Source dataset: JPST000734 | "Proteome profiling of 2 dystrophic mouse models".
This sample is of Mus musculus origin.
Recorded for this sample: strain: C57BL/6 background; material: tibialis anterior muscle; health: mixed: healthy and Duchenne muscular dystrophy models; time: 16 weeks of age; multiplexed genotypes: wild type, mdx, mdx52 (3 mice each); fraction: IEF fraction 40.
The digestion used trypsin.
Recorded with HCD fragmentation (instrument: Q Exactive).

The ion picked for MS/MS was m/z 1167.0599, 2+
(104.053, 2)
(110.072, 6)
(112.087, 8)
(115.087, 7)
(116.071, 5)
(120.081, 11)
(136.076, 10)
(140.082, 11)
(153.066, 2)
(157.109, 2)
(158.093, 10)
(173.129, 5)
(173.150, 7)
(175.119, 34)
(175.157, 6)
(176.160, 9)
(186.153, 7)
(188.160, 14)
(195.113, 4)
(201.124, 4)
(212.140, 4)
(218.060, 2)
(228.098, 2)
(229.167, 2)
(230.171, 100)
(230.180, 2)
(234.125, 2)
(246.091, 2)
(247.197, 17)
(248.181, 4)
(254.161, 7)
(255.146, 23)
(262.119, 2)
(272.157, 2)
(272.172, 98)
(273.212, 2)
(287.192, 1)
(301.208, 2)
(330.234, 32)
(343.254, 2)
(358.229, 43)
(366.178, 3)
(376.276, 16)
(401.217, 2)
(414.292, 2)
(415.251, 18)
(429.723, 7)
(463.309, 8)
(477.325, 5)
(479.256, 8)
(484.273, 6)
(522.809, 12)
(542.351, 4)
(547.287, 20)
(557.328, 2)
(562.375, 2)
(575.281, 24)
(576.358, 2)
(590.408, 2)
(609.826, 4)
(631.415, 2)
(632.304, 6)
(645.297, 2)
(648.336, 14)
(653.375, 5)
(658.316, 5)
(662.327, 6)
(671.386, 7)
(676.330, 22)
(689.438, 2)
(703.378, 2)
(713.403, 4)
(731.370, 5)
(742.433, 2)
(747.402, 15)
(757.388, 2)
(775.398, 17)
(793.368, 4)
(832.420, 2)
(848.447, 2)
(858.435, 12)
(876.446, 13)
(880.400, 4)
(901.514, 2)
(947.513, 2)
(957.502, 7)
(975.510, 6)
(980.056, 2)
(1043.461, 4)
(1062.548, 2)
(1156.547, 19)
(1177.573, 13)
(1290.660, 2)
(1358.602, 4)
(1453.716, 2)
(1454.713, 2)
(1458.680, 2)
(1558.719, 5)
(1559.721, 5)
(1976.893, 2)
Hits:
1) [TMT6plex]-QGC[Carbamidomethyl]TVTVSDLYSMNFEPR | 99%
Molecular formula: C97[13C]4H158N25[15N]O33S2 | Matched intensity: 73% | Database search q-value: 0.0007 | Source protein: Ribosyldihydronicotinamide dehydrogenase [quinone] (Nqo2, Q9JI75) | Residues: 33-50 | Protein's organism: Mus musculus | Measured neutral mass: 2332.105 Da | Residues the ladder does not order: N14-F15
Marked peaks: y1 +R (175.119) | y2 +P (272.172) | y3 +E (401.217) | y5 +NF (662.327) | y6 +M (793.368) | y7 +S (880.400) | y8 +Y (1043.461) | y9 +L (1156.547) | y11 +SD (1358.602) | y13 +TV (1558.719) | b1 +[TMT6plex]-Q (358.229) | b2 +G (415.251) | b3 +C[Carbamidomethyl] (575.281) | b4 +T (676.330) | b5 +V (775.398) | b6 +T (876.446) | b7 +V (975.510) | b8 +S (1062.548) | b9 +D (1177.573) | b10 +L (1290.660) | b11 +Y (1453.716) | y1-H2O (157.109) | y1-NH3 (158.093) | y2-H2O (254.161) | y2-NH3 (255.146) | y5-NH3 (645.297) | b4-H2O (658.316) | b5-H2O (757.388) | b6-H2O (858.435) | b7-H2O (957.502) | a1 (330.234) | a3 (547.287) | a4 (648.336) | a5 (747.402) | a6 (848.447) | a7 (947.513) | int. TV-CO (173.129) | int. TV (201.124) | int. GC[Carbamidomethyl] (218.060) | int. NF-CO (234.125) | int. MN (246.091) | int. NF (262.119) | Imm-M (104.053) | Imm-R-NH3 (112.087) | Imm-F (120.081) | Imm-Y (136.076) | intact tag (230.171) | b11 isotope (1454.713) | y13 isotope (1559.721)